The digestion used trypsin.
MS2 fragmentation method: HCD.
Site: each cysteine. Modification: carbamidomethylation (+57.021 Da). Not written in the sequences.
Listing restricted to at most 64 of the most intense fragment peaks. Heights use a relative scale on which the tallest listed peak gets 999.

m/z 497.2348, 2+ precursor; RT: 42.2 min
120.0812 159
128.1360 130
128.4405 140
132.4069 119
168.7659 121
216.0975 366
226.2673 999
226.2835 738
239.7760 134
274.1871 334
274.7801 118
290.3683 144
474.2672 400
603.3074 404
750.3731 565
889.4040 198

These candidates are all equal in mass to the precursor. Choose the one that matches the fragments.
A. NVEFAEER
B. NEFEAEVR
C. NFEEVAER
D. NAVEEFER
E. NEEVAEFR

B, i.e. NEFEAEVR. The b and y ion matches total 0 for A, 4 for B, 2 for C, 0 for D and 1 for E.

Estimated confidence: confident
Peak identities: imm(F) at 120.08, a2 at 216.10, y2 at 274.19, y4 at 474.27, y5 at 603.31, y6 at 750.37